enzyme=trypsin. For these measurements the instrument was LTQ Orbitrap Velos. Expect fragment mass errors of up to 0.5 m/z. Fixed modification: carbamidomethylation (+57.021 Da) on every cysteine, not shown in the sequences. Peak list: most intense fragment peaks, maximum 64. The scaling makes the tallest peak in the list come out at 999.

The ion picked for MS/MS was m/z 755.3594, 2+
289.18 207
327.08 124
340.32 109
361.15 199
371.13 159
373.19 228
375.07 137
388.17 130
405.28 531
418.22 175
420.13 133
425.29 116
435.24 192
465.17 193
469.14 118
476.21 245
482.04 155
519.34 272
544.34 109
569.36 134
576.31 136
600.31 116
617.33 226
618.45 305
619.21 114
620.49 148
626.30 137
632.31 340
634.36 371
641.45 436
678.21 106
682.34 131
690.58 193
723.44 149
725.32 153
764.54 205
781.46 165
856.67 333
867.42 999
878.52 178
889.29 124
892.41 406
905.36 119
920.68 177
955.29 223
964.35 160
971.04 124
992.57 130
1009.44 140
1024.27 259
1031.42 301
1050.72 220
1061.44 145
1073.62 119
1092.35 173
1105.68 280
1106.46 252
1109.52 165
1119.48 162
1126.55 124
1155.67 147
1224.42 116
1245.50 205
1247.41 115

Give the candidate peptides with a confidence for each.
DPSCSAFIITGEGR
Confidence in the match: 0.99

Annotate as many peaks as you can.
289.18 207 ?
327.08 124 ?
340.32 109 ?
361.15 199 y3
371.13 159 ?
373.19 228 ?
375.07 137 ?
388.17 130 ?
405.28 531 ?
418.22 175 y4
420.13 133 ?
425.29 116 ?
435.24 192 ?
465.17 193 ?
469.14 118 ?
476.21 245 ?
482.04 155 ?
519.34 272 y5
544.34 109 ?
569.36 134 ?
576.31 136 ?
600.31 116 b6-18
617.33 226 ?
618.45 305 b6
619.21 114 ?
620.49 148 ?
626.30 137 ?
632.31 340 y6
634.36 371 ?
641.45 436 ?
678.21 106 ?
682.34 131 ?
690.58 193 ?
723.44 149 ?
725.32 153 ?
764.54 205 ?
781.46 165 ?
856.67 333 ?
867.42 999 ?
878.52 178 b8
889.29 124 ?
892.41 406 y8
905.36 119 ?
920.68 177 ?
955.29 223 ?
964.35 160 ?
971.04 124 ?
992.57 130 ?
1009.44 140 ?
1024.27 259 ?
1031.42 301 ?
1050.72 220 y10
1061.44 145 ?
1073.62 119 ?
1092.35 173 b10
1105.68 280 ?
1106.46 252 ?
1109.52 165 ?
1119.48 162 ?
1126.55 124 ?
1155.67 147 ?
1224.42 116 ?
1245.50 205 ?
1247.41 115 ?